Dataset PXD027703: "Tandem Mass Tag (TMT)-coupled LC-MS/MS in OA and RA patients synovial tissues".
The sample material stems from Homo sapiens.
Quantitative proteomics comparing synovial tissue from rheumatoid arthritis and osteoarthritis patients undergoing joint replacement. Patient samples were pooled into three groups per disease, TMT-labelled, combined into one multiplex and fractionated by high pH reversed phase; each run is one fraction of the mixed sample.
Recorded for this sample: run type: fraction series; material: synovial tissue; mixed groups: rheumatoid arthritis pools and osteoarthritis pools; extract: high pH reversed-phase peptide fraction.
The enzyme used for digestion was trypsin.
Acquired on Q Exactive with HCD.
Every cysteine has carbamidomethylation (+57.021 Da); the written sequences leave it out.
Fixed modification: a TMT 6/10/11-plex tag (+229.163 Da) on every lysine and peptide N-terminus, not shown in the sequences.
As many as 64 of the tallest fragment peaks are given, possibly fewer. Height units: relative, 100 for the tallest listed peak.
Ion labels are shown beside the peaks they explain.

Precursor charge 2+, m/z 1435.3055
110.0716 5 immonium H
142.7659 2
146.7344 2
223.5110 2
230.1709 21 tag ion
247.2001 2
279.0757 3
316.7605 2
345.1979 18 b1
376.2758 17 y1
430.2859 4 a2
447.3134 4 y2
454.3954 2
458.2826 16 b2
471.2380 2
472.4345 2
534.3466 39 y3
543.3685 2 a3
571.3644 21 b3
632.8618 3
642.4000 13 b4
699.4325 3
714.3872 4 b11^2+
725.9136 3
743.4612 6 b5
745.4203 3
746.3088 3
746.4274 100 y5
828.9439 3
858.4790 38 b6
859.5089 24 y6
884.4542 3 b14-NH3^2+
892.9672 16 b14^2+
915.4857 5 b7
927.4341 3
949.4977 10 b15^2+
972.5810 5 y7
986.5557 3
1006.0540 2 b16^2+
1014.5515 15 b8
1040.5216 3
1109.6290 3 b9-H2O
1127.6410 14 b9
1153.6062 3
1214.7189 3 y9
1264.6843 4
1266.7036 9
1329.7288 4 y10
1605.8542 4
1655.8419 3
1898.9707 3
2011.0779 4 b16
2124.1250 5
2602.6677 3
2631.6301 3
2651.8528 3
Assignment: DILATN[Deamidated]GVIHYIDELLIPDSAK 0.99
PTMs: deamidation on N6; Mass error: +2.6 ppm; Matched intensity: 82%; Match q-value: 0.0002; Organism: Homo sapiens; Measured neutral mass: 2868.596 Da